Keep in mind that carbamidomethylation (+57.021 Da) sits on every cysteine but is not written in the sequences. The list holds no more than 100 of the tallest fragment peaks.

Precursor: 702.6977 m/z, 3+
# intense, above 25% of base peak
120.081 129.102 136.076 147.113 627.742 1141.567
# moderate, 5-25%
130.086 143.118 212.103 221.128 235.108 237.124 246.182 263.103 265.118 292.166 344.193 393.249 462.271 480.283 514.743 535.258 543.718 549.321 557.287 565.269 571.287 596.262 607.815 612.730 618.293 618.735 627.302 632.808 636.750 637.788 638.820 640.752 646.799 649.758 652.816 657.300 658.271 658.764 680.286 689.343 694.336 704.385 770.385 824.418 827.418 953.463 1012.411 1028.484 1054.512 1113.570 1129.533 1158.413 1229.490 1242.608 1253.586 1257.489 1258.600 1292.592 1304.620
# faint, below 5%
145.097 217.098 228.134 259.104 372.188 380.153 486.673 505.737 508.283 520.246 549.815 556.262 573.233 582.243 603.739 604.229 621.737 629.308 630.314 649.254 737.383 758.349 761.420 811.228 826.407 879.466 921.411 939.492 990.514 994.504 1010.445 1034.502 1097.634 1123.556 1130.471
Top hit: YKPPPNELLTESTQTLM[Oxidation]K [99%]
Molecular formula: C93H152N22O31S | Mass error: -0.1 ppm | Bonds covered: 9 of 17 | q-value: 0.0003 | Measured neutral mass: 2105.071 Da | Order not fixed by the main ion series: Y1-K2, P3-E7, T13-Q14, T15-M17
Fragment matches:
m/z 129.102: y1-H2O
m/z 130.086: y1-NH3
m/z 136.076: imm Y
m/z 147.113: y1
m/z 292.166: b2
m/z 372.188: b3-NH3
m/z 508.283: y4
m/z 737.383: y6
m/z 824.418: y7
m/z 826.407: b7
m/z 939.492: b8
m/z 953.463: y8
m/z 990.514: y9-CH4SO
m/z 1054.512: y9

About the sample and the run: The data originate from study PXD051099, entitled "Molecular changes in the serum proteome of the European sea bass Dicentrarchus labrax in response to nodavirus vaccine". Sample source (organism): Dicentrarchus labrax. Sample conditions: material: blood serum. Peptides were generated by digestion with trypsin. Measured on Orbitrap Exploris 480.